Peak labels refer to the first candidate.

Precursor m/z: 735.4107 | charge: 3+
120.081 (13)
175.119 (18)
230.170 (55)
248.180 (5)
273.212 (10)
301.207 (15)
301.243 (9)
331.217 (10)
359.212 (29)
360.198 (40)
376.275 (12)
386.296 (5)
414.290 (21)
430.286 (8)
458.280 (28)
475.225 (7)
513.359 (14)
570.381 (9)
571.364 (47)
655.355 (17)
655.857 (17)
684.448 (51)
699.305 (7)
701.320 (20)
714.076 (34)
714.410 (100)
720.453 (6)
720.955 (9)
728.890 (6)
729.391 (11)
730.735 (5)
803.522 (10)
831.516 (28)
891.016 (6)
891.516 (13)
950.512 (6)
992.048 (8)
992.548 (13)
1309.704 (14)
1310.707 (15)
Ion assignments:
y1	175.12
y3	360.20
y4	475.23
y6	701.32
b1	359.21
b2	458.28
b3	571.36
b4	684.45
b5	831.52
y10-CH4SO	1309.70
a1	331.22
a2	430.29
a5	803.52
precursor-CH4SO+++	714.08
imm F	120.08
tag ion	230.17
y10-CH4SO M+1	1310.71
Peptide call: [TMT6plex]-EVLLFPAM[Oxidation]K[TMT6plex]PEDANR (0.99)
PTMs: a TMT 6/10/11-plex tag on the N-terminus, oxidation on M8 and a TMT 6/10/11-plex tag on K9
Formula: C93[13C]8H164N22[15N]2O28S
Calculated monoisotopic mass: 2203.2077 Da
Matched intensity: 57%
Bonds covered: 9 of 14
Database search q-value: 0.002
Neutral mass: 2203.210 Da
Order not fixed by the main ion series: P6-K9, P10-E11, A13-N14

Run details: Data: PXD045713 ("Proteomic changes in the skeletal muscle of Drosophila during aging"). Derived from Drosophila melanogaster. Experimental condition: run type: fraction series; strain: w1118; material: thorax (skeletal muscle), male; mixed conditions: age 1 week and 8 weeks; fraction: 2. The proteins were cleaved with trypsin. The instrument in this experiment was Orbitrap Fusion; ions were fragmented by HCD.